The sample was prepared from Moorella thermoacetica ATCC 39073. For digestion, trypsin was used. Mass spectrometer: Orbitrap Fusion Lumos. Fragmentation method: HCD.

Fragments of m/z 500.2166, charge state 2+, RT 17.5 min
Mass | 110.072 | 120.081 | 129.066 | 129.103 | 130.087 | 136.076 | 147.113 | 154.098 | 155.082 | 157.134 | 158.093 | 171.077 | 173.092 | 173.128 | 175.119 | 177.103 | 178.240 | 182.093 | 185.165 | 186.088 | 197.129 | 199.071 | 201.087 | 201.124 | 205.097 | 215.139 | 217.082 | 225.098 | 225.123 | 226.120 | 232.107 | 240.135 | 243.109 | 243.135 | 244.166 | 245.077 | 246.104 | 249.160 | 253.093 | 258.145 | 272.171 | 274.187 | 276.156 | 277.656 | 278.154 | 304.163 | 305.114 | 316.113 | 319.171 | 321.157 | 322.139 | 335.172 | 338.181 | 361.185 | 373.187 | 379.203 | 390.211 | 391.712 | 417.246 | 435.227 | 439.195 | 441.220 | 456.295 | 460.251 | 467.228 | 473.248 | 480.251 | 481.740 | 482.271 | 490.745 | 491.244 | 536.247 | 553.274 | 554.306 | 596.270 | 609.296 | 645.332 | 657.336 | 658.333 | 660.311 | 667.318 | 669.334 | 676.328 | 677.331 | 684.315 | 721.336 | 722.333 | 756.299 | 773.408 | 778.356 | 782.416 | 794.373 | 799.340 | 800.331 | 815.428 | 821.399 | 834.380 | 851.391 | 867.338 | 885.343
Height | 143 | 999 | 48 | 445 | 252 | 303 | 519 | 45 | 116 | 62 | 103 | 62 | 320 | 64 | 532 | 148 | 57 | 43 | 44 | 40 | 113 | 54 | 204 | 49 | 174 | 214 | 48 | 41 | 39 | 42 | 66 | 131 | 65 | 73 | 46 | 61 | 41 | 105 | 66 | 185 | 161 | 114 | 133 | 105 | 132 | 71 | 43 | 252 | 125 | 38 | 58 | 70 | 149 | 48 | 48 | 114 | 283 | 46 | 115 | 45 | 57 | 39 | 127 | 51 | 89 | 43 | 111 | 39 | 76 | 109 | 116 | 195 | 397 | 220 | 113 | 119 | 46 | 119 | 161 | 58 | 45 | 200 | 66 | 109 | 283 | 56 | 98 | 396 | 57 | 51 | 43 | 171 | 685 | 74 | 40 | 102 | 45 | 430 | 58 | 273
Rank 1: AEDMYAGSR (very high, 99%)
Modified residues: none | Calculated mass: 998.4127 Da | Precursor mass error: +5.9 ppm | Intensity explained: 27% | Bonds covered: 6 of 8 | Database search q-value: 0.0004 | Precursor neutral mass: 998.419 Da | Stretches of unproven order: A1-E2, G7-S8
Peak identities: 175.119 -> y1; 319.171 -> y3; 390.211 -> y4; 553.274 -> y5; 684.315 -> y6; 799.340 -> y7; 201.087 -> b2; 316.113 -> b3; 158.093 -> y1-NH3; 373.187 -> y4-NH3; 536.247 -> y5-NH3; 173.092 -> a2; 136.076 -> Y immonium
Looks chimeric with: FGGQETTMK (2+), giving 147.113 -> y1; 205.097 -> b2; 278.154 -> y2; 379.203 -> y3; 480.251 -> y4; 609.296 -> y5; 794.373 -> y7; 851.391 -> y8